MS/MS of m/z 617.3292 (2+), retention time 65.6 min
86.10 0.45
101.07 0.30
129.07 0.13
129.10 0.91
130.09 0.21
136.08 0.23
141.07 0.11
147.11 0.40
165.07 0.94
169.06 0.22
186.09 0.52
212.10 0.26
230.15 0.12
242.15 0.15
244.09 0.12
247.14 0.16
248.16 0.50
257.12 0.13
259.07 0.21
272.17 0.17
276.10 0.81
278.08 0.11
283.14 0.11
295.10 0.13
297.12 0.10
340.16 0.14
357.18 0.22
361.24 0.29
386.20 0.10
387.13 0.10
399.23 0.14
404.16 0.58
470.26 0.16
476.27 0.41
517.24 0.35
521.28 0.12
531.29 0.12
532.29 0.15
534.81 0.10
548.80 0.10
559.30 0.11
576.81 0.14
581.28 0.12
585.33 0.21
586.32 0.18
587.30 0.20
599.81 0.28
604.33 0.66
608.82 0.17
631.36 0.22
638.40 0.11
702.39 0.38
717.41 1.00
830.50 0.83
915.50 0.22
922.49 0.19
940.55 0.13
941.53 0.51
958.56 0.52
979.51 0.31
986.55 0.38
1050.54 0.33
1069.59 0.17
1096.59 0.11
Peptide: M[Oxidation]QQLIQDITK (very strong)
Modified residues: oxidation on M1
Monoisotopic mass: 1232.6435 Da
Mass error: +0.3 ppm
Intensity explained: 64%
Protein's organism: Bacillus atrophaeus
Neutral mass: 1232.644 Da
Stretches of unproven order: M1-Q2
Fragment assignments: 86.10 -> immonium L/I | 101.07 -> immonium Q | 129.10 -> y1-H2O+ | 130.09 -> y1-NH3+ | 147.11 -> y1+ | 212.10 -> b2-CH4SO+ | 230.15 -> y2-H2O+ | 242.15 -> internal-QL | 244.09 -> internal-QD | 248.16 -> y2+ | 257.12 -> internal-QQ | 259.07 -> b2-NH3+ | 276.10 -> b2+ | 340.16 -> b3-CH4SO+ | 357.18 -> internal-IQD | 361.24 -> y3+ | 387.13 -> b3-NH3+ | 404.16 -> b3+ | 470.26 -> internal-LIQD | 476.27 -> y4+ | 517.24 -> b4+ | 534.81 -> y9-H2O++ | 585.33 -> parent-CH4SO++ | 586.32 -> y5-H2O+ | 587.30 -> y5-NH3+ | 604.33 -> y5+ | 608.82 -> parent-NH3++ | 717.41 -> y6+ | 830.50 -> y7+ | 940.55 -> y8-H2O+ | 941.53 -> y8-NH3+ | 958.56 -> y8+ | 1069.59 -> y9-NH3+

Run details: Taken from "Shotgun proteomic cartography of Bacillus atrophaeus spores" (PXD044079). Organism(s): Bacillus atrophaeus ATCC 9372. For digestion, trypsin was used. Instrument of acquisition: Q Exactive HF.